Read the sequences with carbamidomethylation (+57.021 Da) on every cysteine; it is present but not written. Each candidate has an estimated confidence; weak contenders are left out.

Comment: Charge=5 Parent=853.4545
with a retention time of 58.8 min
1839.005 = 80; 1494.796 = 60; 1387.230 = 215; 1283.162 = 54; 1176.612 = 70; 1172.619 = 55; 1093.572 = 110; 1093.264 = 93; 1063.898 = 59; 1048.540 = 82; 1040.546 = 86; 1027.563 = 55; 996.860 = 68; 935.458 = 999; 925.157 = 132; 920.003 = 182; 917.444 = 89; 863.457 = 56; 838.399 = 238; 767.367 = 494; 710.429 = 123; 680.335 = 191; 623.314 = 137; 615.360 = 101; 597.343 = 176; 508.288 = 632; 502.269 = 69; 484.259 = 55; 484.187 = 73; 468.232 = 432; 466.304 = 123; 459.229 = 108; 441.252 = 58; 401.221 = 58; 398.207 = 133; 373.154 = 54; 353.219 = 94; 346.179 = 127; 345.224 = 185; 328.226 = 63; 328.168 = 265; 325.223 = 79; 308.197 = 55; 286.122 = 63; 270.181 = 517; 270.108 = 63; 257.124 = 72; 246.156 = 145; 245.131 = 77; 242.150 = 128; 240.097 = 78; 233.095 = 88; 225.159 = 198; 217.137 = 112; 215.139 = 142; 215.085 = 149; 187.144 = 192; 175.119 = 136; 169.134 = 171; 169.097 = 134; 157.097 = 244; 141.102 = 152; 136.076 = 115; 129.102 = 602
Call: VLMTLLQ(deam)QSAMTLPLWIGKPGDKPPPLCGAIPASGDYVAR, tentative; alternatively VLMTLLQQ(deam)SAMTLPLWIGKPGDKPPPLCGAIPASGDYVAR, doubtful; alternatively VLMTLLQQSAMTLPLWIGKPGDKPPPLCGAIPASGDYVAR picked at isotope +1, doubtful
Taxon: Homo sapiens
Assignments for the leading candidate: 935.458 [y9+] | 508.288 [y4+] | 767.367 [y7+] | 468.232 [y9++] | 328.168 [internal-LMT-H2O] | 838.399 [y8+] | 680.335 [y6+] | 345.224 [y3+] | 246.156 [y2+] | 623.314 [y5+] | 175.119 [y1+] | 242.150 [internal-GAI] | 346.179 [internal-LMT] | 136.076 [immonium Y] | 459.229 [y9-H2O++] | 353.219 [internal-AIPA] | 917.444 [y9-H2O+] | 1048.540 [y10+] | 270.108 [internal-PGD] | 308.197 [internal-PPL]

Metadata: This sample is of Homo sapiens origin. Which fragmentation method? HCD.